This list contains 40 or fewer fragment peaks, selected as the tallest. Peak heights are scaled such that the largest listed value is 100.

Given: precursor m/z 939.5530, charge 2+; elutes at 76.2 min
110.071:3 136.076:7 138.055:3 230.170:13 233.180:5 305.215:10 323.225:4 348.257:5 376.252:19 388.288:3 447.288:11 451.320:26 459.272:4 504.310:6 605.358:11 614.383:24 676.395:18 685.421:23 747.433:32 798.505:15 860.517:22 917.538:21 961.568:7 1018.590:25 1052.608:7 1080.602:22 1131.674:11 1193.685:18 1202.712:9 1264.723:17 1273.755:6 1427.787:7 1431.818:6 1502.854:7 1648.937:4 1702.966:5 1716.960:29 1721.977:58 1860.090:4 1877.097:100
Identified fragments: 136.076 [Y immonium], 305.215 [cleaved tag], 348.257 [a1], 376.252 [b1], 447.288 [b2], 451.320 [y1], 504.310 [b3], 605.358 [b4], 614.383 [y2], 676.395 [b5], 685.421 [y3], 747.433 [b6], 798.505 [y4], 860.517 [b7], 917.538 [b8], 961.568 [y5], 1018.590 [y6], 1052.608 [a9], 1080.602 [b9], 1131.674 [y7], 1193.685 [b10], 1202.712 [y8], 1264.723 [b11], 1273.755 [y9], 1427.787 [b12], 1431.818 [y11], 1502.854 [y12]
Call: [+304.2071]-AAGTAALGYLAYK[+304.2071], probability 99%
PTMs: a TMTpro tag on the N-terminus and a TMTpro tag on K13
Monoisotopic mass: 1877.0908 Da
Mass error: +0.4 ppm
Bonds covered: 12 of 12
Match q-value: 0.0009
Protein's organism: Rattus norvegicus
Termini: one end was not made by the enzyme

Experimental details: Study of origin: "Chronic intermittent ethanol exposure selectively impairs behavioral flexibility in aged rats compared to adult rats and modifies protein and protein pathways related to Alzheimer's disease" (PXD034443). Derived from Rattus norvegicus. Conditions of this sample: material: hippocampus; time: young adult (8 weeks old at start); tmt mix: ethanol gavage and water gavage rats; fraction: 16. Proteins were subjected to digestion with trypsin. Mass spectrometer: Q Exactive HF.